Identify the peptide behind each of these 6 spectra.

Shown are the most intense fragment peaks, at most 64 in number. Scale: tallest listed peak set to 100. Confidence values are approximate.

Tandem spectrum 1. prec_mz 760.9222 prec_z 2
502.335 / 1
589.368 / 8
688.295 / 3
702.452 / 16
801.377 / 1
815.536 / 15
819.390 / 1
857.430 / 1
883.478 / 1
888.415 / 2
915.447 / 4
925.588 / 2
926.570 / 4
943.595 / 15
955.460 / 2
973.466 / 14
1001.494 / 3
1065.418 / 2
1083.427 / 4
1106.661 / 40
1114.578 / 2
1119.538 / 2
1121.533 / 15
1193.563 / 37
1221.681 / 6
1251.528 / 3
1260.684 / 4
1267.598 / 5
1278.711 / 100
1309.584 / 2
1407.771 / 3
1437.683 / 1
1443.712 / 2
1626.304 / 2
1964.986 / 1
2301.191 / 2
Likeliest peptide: IEGDYQLLSLITR
Confidence: 99%
Runners-up: none close
Molecular formula: C68H113N17O22; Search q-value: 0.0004; Source protein: Stage IV sporulation protein A (spoIVA, Q182W3); Protein positions: 329-341; Stretches of unproven order: I1-E2, L10-R13
Ions assigned:
* 1278.711 = y(11)
* 1106.661 = y(9)
* 702.452 = y(6)
* 815.536 = y(7)
* 943.595 = y(8)
* 589.368 = y(5)
* 1221.681 = y(10)
* 926.570 = y(8)-NH3
* 915.447 = b(8)-NH3
* 1001.494 = b(9)-H2O
* 688.295 = b(6)-H2O
* 1114.578 = b(10)-H2O
* 925.588 = y(8)-H2O
* 819.390 = b(7)
* 502.335 = y(4)
* 801.377 = b(7)-H2O

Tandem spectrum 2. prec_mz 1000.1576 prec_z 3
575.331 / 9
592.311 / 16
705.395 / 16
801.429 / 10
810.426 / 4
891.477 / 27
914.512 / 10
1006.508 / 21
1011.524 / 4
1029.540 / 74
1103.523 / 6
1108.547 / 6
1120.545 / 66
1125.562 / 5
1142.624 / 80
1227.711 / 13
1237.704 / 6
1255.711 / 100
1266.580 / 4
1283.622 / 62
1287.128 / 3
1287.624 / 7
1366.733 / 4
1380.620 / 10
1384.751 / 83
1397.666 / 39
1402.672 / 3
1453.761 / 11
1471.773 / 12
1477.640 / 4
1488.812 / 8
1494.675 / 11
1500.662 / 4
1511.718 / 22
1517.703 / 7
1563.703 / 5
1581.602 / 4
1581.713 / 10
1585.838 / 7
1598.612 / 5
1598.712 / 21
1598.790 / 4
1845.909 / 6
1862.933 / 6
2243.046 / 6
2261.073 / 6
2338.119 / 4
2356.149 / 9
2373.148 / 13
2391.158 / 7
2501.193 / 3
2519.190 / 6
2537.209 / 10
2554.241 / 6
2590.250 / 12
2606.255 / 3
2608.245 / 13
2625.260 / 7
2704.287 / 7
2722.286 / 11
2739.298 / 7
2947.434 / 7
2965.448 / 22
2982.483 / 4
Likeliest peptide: RGTLFPELDLIESNNYNDWLYSNPK
Confidence: 99%
Runners-up: none close
Molecular formula: C136H200N34O43; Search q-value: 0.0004; Source protein: Spore coat associated protein JA (CotJA) (SAMEA1402366_03657, A0AB74R8F1); Protein positions: 37-61; Stretches of unproven order: R1-F5, P6-E7, N15-Y16, N17-L20, S22-K25
Ions assigned:
* 1255.711 = b(11)
* 1384.751 = b(12)
* 1142.624 = b(10)
* 1029.540 = b(9)
* 1227.711 = a(11)
* 2373.148 = b(20)-H2O
* 1471.773 = b(13)
* 1453.761 = b(13)-H2O
* 801.429 = b(7)
* 914.512 = b(8)
* 2537.209 = b(21)-NH3
* 575.331 = b(5)
* 1585.838 = b(14)
* 2391.158 = b(20)
* 2261.073 = b(19)-NH3
* 1862.933 = b(16)
* 1845.909 = b(16)-NH3
* 2554.241 = b(21)
* 1237.704 = b(11)-H2O
* 1366.733 = b(12)-H2O
* 1011.524 = b(9)-H2O

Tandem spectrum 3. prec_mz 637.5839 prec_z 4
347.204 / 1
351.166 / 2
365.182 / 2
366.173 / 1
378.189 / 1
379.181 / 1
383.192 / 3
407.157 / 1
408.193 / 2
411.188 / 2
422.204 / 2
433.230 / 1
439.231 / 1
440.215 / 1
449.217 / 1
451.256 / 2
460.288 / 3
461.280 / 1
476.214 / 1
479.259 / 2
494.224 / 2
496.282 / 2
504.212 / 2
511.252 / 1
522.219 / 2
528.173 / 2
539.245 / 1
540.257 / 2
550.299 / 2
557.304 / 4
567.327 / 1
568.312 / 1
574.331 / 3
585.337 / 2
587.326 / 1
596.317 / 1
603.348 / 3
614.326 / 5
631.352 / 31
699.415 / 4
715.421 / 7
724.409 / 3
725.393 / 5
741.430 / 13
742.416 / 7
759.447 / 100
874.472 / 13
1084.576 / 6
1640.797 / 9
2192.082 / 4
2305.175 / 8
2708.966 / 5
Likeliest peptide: LEIANEIGLSNYENIDKGNLTAR
Confidence: 90%
Runners-up: none close
Molecular formula: C109H179N31O39; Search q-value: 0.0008; Source protein: Small, acid-soluble spore protein beta (sspB, Q17ZZ3); Protein positions: 21-43; Stretches of unproven order: L1-E2, A4-I15, T21-R23
Ions assigned:
* 759.447 = y(7)
* 631.352 = y(6)
* 874.472 = y(8)
* 741.430 = y(7)-H2O
* 2305.175 = y(21)
* 742.416 = y(7)-NH3
* 1084.576 = y(10)-NH3
* 614.326 = y(6)-NH3
* 2192.082 = y(20)
* 557.304 = y(5)-NH3
* 574.331 = y(5)
* 460.288 = y(4)
* 347.204 = y(3)
* 407.157 = int(NYE)

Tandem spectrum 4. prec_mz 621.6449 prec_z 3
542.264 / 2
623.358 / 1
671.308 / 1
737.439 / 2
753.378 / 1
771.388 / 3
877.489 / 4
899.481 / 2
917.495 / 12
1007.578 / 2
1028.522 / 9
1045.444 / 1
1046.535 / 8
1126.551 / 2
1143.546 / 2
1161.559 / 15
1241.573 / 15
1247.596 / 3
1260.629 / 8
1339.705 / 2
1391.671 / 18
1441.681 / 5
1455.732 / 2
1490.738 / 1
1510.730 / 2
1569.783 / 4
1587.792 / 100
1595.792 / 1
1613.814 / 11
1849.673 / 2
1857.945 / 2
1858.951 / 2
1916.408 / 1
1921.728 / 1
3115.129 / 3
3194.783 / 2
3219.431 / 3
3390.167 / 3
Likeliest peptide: FQPVMVDEPTKEDSIK
Confidence: 90%
Runners-up: none close
Molecular formula: C82H131N19O28S; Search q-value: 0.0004; Source protein: Class III stress response-related ATPase, AAA+ superfamily (clpC, Q18CA9); Protein positions: 340-355; Stretches of unproven order: F1-Q2, P9-K16
Ions assigned:
* 1587.792 = y(14)
* 1391.671 = y(12)
* 1161.559 = y(10)
* 917.495 = y(8)
* 1028.522 = y(9)-H2O
* 1260.629 = y(11)
* 1046.535 = y(9)
* 1569.783 = y(14)-H2O
* 899.481 = y(8)-H2O
* 1143.546 = y(10)-H2O
* 542.264 = int(PVMVD)
* 671.308 = int(PVMVDE)
* 1490.738 = y(13)

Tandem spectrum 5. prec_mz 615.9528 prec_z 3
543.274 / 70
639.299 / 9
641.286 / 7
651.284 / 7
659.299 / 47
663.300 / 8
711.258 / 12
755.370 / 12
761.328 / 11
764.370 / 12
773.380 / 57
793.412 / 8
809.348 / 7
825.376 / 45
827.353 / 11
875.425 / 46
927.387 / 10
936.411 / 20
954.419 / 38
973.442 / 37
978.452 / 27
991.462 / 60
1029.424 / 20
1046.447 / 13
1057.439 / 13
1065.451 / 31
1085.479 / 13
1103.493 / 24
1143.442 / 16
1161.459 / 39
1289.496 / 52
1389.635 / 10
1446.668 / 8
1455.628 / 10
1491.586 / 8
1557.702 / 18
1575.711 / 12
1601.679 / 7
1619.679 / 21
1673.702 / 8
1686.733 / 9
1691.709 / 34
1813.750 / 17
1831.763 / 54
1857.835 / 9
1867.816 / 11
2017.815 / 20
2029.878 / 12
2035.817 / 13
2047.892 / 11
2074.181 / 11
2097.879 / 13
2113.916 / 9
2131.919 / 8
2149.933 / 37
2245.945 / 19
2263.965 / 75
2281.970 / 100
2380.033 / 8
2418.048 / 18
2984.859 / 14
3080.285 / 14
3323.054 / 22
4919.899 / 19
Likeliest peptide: AAQHNELQEWDDVYK
Confidence: 90%
Runners-up: none close
Molecular formula: C81H116N22O28; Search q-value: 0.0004; Source protein: Rubrerythrin (rbr1, Q183T4); Protein positions: 91-105; Stretches of unproven order: A1-Q3, H4-E6, D11-K15
Ions assigned:
* 825.376 = y(6)
* 954.419 = y(7)
* 1065.451 = y(8)-NH3
* 936.411 = y(7)-H2O
* 1557.702 = y(12)-H2O
* 764.370 = b(7)
* 1575.711 = y(12)
* 1686.733 = y(13)-NH3
* 639.299 = y(5)
* 651.284 = b(6)

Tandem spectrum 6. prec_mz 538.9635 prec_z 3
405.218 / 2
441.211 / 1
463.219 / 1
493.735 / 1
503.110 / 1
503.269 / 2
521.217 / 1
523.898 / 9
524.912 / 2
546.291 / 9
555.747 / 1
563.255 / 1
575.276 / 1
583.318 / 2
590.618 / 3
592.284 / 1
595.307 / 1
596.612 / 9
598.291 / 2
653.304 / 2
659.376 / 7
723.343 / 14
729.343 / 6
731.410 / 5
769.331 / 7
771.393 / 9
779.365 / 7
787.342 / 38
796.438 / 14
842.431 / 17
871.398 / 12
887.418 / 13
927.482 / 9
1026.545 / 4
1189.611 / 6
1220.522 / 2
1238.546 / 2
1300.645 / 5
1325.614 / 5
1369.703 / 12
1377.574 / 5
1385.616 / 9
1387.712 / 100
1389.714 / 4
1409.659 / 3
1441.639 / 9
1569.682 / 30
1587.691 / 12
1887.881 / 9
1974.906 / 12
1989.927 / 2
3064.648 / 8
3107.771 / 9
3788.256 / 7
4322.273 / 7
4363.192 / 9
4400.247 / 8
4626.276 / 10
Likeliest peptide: VKPTYVMHLPNTSK
Confidence: 99%
Runners-up: none close
Molecular formula: C73H119N19O20S; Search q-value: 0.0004; Source protein: 2-hydroxyacyl-CoA dehydratase (CD630_17490, Q186V7); Protein positions: 118-131; Stretches of unproven order: V1-K2, P3-T4, P10-K14
Ions assigned:
* 1387.712 = y(12)
* 796.438 = y(7)
* 1369.703 = y(12)-H2O
* 927.482 = y(8)
* 546.291 = y(5)
* 659.376 = y(6)
* 1189.611 = y(10)
* 729.343 = int(PTYVMH)
* 1026.545 = y(9)
* 595.307 = y(10)++
* 592.284 = int(PTYVM)

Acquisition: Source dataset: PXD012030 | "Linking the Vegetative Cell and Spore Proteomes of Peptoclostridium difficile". In terms of species, the sample is from Clostridioides difficile 630. Bead-beating lysis, reduction/alkylation, Lys-C/trypsin digestion, C18 desalting, ZIC-HILIC fractionation into 10 fractions; nanoLC C18 (120 min gradient) on Apex Ultra 7 T FT-ICR, data-dependent MS/MS; 15N metabolic labelling of vegetative cells. Conditions of this sample: strain: 630; method: 15N metabolic labelling; ZIC-HILIC fractionation; nanoLC FT-ICR MS/MS. Cleavage enzyme: trypsin.